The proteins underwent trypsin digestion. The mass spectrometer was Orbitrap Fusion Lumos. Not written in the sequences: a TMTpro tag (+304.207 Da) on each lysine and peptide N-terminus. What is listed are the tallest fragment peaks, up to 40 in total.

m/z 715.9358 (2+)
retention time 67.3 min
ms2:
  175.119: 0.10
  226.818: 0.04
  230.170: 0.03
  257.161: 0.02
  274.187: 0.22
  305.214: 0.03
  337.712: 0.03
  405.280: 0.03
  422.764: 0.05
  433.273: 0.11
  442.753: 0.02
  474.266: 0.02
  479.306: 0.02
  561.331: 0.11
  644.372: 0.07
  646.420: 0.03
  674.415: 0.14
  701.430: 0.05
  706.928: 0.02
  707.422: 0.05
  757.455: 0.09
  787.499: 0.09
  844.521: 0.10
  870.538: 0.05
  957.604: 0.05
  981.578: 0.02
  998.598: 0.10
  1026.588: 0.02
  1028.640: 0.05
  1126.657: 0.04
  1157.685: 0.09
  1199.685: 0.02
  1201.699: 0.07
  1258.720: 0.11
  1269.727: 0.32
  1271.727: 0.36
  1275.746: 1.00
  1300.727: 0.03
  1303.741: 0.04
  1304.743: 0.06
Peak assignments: 175.119 is y1; 257.161 is y2-17; 274.187 is y2; 305.214 is cleaved tag; 405.280 is a1; 433.273 is b1; 474.266 is y4; 561.331 is b2; 644.372 is y6; 646.420 is a3; 674.415 is b3; 706.928 is precursor-18^2; 707.422 is precursor-17^2; 757.455 is y7; 787.499 is b4; 844.521 is b5; 870.538 is y8; 957.604 is b6; 981.578 is y9-17; 998.598 is y9; 1028.640 is b7; 1157.685 is b8
Best match: QQIIGLAEVR
Reliability: 0.99
Formula: C57[13C]7H112N16[15N]2O18
Intensity explained: 41%
Bonds covered: 9 of 9
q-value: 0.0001
Neutral mass: 1429.857 Da
Residues the ladder does not order: none